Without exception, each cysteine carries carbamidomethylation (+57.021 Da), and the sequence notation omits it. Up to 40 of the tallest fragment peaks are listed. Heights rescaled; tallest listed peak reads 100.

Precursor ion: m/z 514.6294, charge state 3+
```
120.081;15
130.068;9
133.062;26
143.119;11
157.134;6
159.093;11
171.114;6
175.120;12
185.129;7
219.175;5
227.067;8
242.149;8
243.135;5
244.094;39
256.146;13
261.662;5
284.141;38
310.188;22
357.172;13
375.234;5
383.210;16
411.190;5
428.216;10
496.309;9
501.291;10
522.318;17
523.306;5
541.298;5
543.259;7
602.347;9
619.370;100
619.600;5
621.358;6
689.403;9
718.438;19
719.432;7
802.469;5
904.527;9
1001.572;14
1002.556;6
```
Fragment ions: {"619.370": "y5", "244.094": "b2", "284.141": "internal-PW", "310.188": "y5(2+)", "718.438": "y6", "522.318": "y4", "383.210": "internal-PWV", "1001.572": "y8", "256.146": "internal-PW-28", "175.120": "y1", "159.093": "immonium W", "501.291": "y8(2+)", "428.216": "b4", "602.347": "y5-17", "904.527": "y7", "227.067": "b2-17", "242.149": "internal-QL", "185.129": "internal-LA", "1002.556": "b9-18", "157.134": "internal-LA-28", "411.190": "b4-17", "541.298": "b5", "261.662": "y4(2+)"}
Top candidate: DQLALPWVPPHLR
Match confidence: secure
Elemental formula: C73H112N20O17
Precursor error: +9.7 ppm
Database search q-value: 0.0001
Measured neutral mass: 1540.866 Da
Order taken from the database: D1-Q2, L3-A4, P10-L12

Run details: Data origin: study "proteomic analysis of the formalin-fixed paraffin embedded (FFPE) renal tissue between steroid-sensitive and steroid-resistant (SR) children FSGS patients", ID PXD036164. The sample under study is from Homo sapiens. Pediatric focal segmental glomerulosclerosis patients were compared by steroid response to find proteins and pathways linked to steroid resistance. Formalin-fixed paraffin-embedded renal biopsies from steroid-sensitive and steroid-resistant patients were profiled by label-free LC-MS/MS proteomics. Sample details: material: kidney biopsy, formalin-fixed paraffin-embedded; clinical group: focal segmental glomerulosclerosis (children). Proteolytic enzyme: trypsin. Fragment spectra were generated by HCD and measured on Q Exactive HF.